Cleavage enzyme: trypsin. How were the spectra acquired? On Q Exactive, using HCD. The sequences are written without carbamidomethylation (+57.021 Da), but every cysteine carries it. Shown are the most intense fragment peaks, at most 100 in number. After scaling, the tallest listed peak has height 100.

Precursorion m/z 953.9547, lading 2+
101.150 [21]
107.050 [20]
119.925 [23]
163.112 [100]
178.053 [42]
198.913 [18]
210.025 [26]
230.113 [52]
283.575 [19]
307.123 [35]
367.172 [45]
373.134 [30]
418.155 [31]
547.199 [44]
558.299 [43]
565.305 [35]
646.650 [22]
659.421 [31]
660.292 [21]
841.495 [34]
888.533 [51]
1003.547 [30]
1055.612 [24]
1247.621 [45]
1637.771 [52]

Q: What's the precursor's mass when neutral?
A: 1905.895 Da, found by subtracting 1.00728 from the m/z and multiplying the difference by 2.

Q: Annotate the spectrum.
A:
y2	230.113
y3	367.172
int. DQE	373.134
b4	418.155
b5	547.199
y5	565.305
int. PLLVVH	659.421
b6	660.292
y8	888.533
y9	1003.547
y11	1247.621

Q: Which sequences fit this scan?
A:
* SSDQEIEDDPLLVVHPN: 99%

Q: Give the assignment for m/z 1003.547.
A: The signal at m/z 1003.547 corresponds to y9, namely the last 9 residues (DPLLVVHPN), charge 1+.